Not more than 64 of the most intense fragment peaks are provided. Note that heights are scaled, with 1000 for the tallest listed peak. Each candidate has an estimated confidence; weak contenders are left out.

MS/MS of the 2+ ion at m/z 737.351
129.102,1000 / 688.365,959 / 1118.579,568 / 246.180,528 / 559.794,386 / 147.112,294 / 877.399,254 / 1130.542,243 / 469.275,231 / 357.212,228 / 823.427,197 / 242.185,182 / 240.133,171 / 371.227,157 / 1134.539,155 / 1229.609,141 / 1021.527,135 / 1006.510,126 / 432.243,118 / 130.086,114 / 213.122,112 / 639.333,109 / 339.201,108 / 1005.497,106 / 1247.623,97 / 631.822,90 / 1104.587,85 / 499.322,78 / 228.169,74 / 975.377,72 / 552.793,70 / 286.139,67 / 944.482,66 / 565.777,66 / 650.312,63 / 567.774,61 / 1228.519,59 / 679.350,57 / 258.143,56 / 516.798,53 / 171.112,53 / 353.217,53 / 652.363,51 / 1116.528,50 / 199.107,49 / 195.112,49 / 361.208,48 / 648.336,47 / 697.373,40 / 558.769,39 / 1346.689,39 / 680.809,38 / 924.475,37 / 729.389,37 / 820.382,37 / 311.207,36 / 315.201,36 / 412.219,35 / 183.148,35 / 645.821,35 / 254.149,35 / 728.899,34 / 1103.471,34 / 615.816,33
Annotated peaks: 147.112 -> y_1, 246.180 -> y_2, 361.208 -> y_3, 432.243 -> y_4, 975.377 -> y_9, 1103.471 -> y_10, 680.809 -> y_12²⁺, 242.185 -> b_2, 371.227 -> b_3, 499.322 -> b_4, 1228.519 -> b_11, 129.102 -> y_1-H2O, 130.086 -> y_1-NH3, 228.169 -> y_2-H2O, 820.382 -> y_8-H3PO4, 877.399 -> y_9-H3PO4, 1005.497 -> y_10-H3PO4, 1134.539 -> y_11-H3PO4, 567.774 -> y_11-H3PO4²⁺, 631.822 -> y_12-H3PO4²⁺, 353.217 -> b_3-H2O, 944.482 -> b_9-H3PO4, 1130.542 -> b_11-H3PO4, 565.777 -> b_11-H3PO4²⁺, 1229.609 -> b_12-H3PO4, 688.365 -> parent-H3PO4²⁺, 240.133 -> int(KE-H2O), 258.143 -> int(KE), 286.139 -> int(ADV), 1006.510 -> y_10-H3PO4+i
Candidate: LKEKGGFS(ph)DADVK (0.99)
Modifications: phosphorylation on S8 | Elemental formula: C61H101N16O24P | Protein match: Thyroid hormone receptor-associated protein 3 (Thrap3, Q569Z6) | Protein's organism: Mus musculus | Neutral mass: 1472.687 Da | Residues whose order the peaks leave open: G5-D9

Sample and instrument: The sample derives from Mus musculus. The study asks how the transcription factor E2F6, a PRC1.6 subunit, targets DNA methylation silencing to germline genes in early mouse embryonic development. For the proteomics part, anti-HA immunoprecipitations from nuclear extracts of mouse embryonic stem cells stably expressing 3xHA-E2F6 were compared with immunoprecipitations from untransfected control cells to identify E2F6 interaction partners. Which instrument? Q Exactive Plus.